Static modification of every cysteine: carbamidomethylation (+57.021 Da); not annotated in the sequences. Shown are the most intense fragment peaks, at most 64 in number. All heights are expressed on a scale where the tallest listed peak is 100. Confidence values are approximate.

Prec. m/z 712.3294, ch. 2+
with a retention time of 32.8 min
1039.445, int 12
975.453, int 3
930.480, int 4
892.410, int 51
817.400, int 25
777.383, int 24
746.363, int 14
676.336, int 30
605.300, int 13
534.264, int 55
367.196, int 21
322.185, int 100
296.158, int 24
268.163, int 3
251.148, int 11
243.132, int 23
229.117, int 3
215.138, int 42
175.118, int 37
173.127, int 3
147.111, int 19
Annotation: 175.118 (y1) | 322.185 (y2) | 534.264 (y4) | 605.300 (y5) | 676.336 (y6) | 777.383 (y7) | 892.410 (y8) | 1039.445 (y9) | 243.132 (b2) | 296.158 (b3-H2O) | 367.196 (b4-H2O) | 215.138 (a2)
Suggested sequence: ELAAM[+15.9949]DTAAPDFR
Reliability: very high, 99%
Modifications: oxidation on M5 | Chemical formula: C60H94N16O22S | Theoretical neutral mass: 1422.6449 Da | Share of listed intensity explained: 83% | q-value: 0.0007 | Neutral mass: 1422.644 Da | Order not fixed by the main ion series: E1-L2, P10-D11

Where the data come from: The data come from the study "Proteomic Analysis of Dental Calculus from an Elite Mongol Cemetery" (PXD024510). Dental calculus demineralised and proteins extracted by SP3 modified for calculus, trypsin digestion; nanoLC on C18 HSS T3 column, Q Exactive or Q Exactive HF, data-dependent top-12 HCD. Recorded for this sample: organism: Homo sapiens; material: dental calculus (archaeological); extract: SP3 protein extraction, trypsin digest. Digestion protease: trypsin.